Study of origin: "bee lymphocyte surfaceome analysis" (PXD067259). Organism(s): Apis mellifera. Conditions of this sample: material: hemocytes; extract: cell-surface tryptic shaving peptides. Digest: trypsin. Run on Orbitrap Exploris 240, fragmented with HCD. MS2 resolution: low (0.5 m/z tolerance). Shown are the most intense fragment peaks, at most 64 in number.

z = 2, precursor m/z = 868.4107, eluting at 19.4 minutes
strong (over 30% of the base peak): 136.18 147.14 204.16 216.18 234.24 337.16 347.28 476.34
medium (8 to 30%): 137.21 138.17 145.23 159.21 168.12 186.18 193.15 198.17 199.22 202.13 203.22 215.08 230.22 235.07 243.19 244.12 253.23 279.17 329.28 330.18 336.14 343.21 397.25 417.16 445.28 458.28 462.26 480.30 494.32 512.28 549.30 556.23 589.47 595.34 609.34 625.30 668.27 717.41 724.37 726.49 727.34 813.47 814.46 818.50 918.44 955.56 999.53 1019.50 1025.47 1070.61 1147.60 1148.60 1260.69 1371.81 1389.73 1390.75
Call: SGGYDSVDHTQIELSK
Probability correct: 0.99
Molecular formula: C73H114N20O29 | Mass error: +0.5 ppm | Backbone bonds with an ion: 13 of 15 | Protein match: Protein NipSnap (409442, A0A7M7H2P4) | Location: 128-143 | Observed mass: 1734.807 Da | Termini: one end was not made by the enzyme | Order not fixed by the main ion series: S1-G2, S6-V7
Interpreted peaks: 147.14 (y1), 234.24 (y2), 347.28 (y3), 476.34 (y4), 589.47 (y5), 717.41 (y6), 818.50 (y7), 955.56 (y8), 1070.61 (y9), 1371.81 (y12), 145.23 (b2), 202.13 (b3), 480.30 (b5), 918.44 (b9), 1019.50 (b10), 1147.60 (b11), 1260.69 (b12), 1389.73 (b13), 216.18 (y2-H2O), 329.28 (y3-H2O), 458.28 (y4-H2O), 462.26 (b5-H2O), 549.30 (b6-H2O), 337.16 (a4), 136.18 (immonium Y), 1148.60 (b11 isotope), 1390.75 (b13 isotope)